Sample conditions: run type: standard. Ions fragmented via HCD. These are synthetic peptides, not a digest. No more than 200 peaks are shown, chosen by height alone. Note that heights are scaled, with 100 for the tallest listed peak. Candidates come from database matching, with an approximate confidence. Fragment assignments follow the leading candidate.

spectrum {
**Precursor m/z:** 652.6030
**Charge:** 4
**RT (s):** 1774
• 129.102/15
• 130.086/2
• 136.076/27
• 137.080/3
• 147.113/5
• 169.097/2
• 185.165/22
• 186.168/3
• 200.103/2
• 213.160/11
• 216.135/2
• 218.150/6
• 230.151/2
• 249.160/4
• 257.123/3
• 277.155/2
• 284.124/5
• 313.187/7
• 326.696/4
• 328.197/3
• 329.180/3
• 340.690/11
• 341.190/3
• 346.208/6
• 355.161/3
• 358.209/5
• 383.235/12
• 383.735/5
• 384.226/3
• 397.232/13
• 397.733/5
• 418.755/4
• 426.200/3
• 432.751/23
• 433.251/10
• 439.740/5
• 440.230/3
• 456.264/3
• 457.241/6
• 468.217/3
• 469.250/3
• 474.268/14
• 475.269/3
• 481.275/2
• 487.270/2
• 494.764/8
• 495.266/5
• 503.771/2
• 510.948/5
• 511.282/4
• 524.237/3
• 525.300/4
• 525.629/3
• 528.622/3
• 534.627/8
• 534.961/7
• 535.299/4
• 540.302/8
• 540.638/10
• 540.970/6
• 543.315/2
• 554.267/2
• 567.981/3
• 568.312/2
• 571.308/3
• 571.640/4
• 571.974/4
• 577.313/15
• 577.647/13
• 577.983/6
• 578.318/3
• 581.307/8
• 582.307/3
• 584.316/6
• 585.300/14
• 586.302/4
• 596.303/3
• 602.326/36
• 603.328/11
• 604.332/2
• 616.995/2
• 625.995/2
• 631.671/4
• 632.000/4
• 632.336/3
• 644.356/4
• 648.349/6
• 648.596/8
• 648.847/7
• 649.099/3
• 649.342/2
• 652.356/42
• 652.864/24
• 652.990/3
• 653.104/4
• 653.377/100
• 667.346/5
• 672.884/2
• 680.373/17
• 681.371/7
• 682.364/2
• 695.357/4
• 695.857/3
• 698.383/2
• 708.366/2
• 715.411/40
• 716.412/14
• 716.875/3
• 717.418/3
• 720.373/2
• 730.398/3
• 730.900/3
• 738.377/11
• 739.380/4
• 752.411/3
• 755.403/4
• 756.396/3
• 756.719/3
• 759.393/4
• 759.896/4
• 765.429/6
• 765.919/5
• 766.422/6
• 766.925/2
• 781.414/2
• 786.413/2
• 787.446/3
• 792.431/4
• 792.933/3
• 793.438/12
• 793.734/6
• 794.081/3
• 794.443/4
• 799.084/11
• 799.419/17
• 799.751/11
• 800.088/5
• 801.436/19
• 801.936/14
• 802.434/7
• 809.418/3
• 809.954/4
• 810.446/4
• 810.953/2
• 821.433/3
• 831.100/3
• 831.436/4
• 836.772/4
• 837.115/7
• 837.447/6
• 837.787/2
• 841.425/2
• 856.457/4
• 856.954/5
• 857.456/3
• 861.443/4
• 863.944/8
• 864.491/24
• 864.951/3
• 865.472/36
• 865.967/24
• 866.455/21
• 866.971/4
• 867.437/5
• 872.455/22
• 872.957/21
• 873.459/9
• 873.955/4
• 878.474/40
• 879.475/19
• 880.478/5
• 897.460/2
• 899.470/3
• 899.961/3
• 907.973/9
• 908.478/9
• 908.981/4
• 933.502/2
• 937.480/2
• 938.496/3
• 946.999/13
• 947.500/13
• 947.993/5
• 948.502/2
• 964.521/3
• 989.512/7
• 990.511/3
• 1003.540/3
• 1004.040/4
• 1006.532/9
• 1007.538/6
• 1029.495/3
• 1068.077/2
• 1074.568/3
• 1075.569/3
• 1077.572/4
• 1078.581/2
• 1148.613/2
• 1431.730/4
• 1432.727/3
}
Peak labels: 147.113: y_1; 218.150: y_2; 346.208: y_3; 474.268: y_4; 602.326: y_5; 715.411: y_6; 358.209: y_6^2+; 878.474: y_7; 439.740: y_7^2+; 1006.532: y_8; 503.771: y_8^2+; 1077.572: y_9; 1148.613: y_10; 1431.730: y_13; 872.455: y_16^2+; 907.973: y_17^2+; 964.521: y_18^2+; 799.084: y_22^3+; 836.772: y_23^3+; 213.160: b_2; 543.315: b_5; 680.373: b_6; 340.690: b_6^2+; 397.232: b_7^2+; 864.491: b_8; 432.751: b_8^2+; 481.275: b_9^2+; 672.884: b_13^2+; 730.398: b_14^2+; 487.270: b_14^3+; 765.919: b_15^2+; 510.948: b_15^3+; 801.436: b_16^2+; 534.627: b_16^3+; 865.472: b_17^2+; 577.313: b_17^3+; 946.999: b_18^2+; 631.671: b_18^3+; 1003.540: b_19^2+; 129.102: y_1-18; 130.086: y_1-17; 328.197: y_3-18; 329.180: y_3-17; 457.241: y_4-17; 585.300: y_5-17; 698.383: y_6-17; 861.443: y_7-17; 989.512: y_8-17; 863.944: y_16-17^2+; 525.300: b_5-18; 792.431: b_16-18^2+; 856.457: b_17-18^2+; 856.954: b_17-17^2+; 185.165: a_2; 648.349: p-17^4+; 169.097: int(AP); 200.103: int(AQ); 216.135: int(KS); 249.160: int(YL-28); 257.123: int(QQ); 277.155: int(YL); 284.124: int(PAD); 313.187: int(PSK); 355.161: int(PADA); 384.226: int(APSK); 426.200: int(PADAA); 468.217: int(KSDH); 596.303: int(PSKPAD); 136.076: Y immonium; 137.080: Y immonium isotope; 186.168: a_2 isotope; 341.190: b_6^2+ isotope; 397.733: b_7^2+ isotope; 433.251: b_8^2+ isotope; 475.269: y_4 isotope; 511.282: b_15^3+ isotope; 534.961: b_16^3+ isotope; 535.299: b_16^3+ 2nd isotope; 577.647: b_17^3+ isotope; 577.983: b_17^3+ 2nd isotope; 578.318: b_17^3+ 3rd isotope; 586.302: y_5-17 isotope; 603.328: y_5 isotope; 604.332: y_5 2nd isotope; 632.000: b_18^3+ isotope; 632.336: b_18^3+ 2nd isotope; 648.596: p-17^4+ isotope; 648.847: p-17^4+ 2nd isotope; 649.099: p-17^4+ 3rd isotope; 681.371: b_6 isotope; 716.412: y_6 isotope; 717.418: y_6 2nd isotope; 730.900: b_14^2+ isotope; 766.422: b_15^2+ isotope; 766.925: b_15^2+ 2nd isotope; 792.933: b_16-18^2+ isotope; 799.419: y_22^3+ isotope; 799.751: y_22^3+ 2nd isotope; 800.088: y_22^3+ 3rd isotope; 801.936: b_16^2+ isotope; 802.434: b_16^2+ 2nd isotope; 857.456: b_17-17^2+ isotope; 865.967: b_17^2+ isotope; 872.957: y_16^2+ isotope; 873.459: y_16^2+ 2nd isotope; 873.955: y_16^2+ 3rd isotope; 879.475: y_7 isotope; 880.478: y_7 2nd isotope; 908.478: y_17^2+ isotope; 908.981: y_17^2+ 2nd isotope; 947.500: b_18^2+ isotope; 990.511: y_8-17 isotope; 1004.040: b_19^2+ isotope; 1007.538: y_8 isotope; 1078.581: y_9 isotope; 1432.727: y_13 isotope
Shortlist:
- VLKSDHLAPSKPADAAQYLQQQAK (99%)
Modifications: none | Chemical formula: C115H187N33O36 | Explained intensity: 66% | Cleavages seen: 19 of 23 | Observed mass: 2606.383 Da